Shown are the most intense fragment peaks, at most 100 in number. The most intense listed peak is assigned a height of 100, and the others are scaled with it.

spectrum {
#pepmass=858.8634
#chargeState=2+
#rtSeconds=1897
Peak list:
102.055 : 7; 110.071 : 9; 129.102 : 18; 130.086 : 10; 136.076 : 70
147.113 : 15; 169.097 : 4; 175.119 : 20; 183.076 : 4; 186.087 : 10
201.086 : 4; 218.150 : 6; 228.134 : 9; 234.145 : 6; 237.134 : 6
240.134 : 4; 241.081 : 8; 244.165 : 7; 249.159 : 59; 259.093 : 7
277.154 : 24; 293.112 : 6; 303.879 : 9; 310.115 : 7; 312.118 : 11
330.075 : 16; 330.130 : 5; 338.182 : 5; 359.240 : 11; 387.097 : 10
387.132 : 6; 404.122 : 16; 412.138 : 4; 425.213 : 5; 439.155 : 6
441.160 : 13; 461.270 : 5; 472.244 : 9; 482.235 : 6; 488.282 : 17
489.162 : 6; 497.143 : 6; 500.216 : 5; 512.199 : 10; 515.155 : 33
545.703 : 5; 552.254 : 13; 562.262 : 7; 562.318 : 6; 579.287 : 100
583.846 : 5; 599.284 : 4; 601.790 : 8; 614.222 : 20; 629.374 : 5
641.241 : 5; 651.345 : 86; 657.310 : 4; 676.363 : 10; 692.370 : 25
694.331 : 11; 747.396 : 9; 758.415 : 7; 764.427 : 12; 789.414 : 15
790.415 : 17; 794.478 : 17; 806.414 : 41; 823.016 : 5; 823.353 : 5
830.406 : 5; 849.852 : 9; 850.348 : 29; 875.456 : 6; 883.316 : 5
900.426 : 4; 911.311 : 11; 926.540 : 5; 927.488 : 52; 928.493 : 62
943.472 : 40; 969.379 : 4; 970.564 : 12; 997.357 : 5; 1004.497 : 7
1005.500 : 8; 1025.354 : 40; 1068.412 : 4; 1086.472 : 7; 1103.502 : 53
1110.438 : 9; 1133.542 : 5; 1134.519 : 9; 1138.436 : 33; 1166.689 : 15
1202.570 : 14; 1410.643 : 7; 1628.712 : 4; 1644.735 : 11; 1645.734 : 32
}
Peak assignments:
175.119	y1
338.182	y2
425.213	y3
482.235	y4
579.287	y5
692.370	y6
806.414	y7
943.472	y8
472.244	y8^2
1103.502	y9
552.254	y9^2
1202.570	y10
601.790	y10^2
694.331	y12^2
330.075	b3
387.097	b4
515.155	b5
614.222	b6
911.311	b8
1025.354	b9
1138.436	b10
562.262	y5-17
1086.472	y9-17
657.310	y11-17^2
497.143	b5-18
883.316	a8
997.357	a9
1110.438	a10
849.852	precursor-18^2
850.348	precursor-17^2
186.087	GQ internal
228.134	QV internal
412.138	C(cam)HN internal
102.055	immonium E
110.071	immonium H
136.076	immonium Y
Rank 1: C(pyrocam)GEGQVC(cam)HNLPGSYR
How sure: 70%
Alternative assignments: another sequence or form (30%)
Neutral mass: 1715.712 Da

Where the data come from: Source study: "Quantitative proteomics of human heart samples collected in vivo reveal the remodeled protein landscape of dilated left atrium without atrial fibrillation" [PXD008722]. Material from Homo sapiens was analysed. Deep label-free proteomics of cardiac biopsies taken during mitral valve surgery from patients with mitral valve regurgitation and dilated left atrium but no atrial fibrillation, comparing right atrium, left atrium and left ventricle. These runs cover only right atrial biopsies from three individuals, each pre-fractionated into 12 high-pH fractions. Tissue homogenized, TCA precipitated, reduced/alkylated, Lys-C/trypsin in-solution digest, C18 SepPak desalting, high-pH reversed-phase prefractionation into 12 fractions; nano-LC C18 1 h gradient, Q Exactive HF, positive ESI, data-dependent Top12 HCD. Conditions of this sample: material: right atrium biopsy; clinical group: mitral valve regurgitation; fraction: 4. Proteins were proteolysed with trypsin. The peptide ions were fragmented by HCD.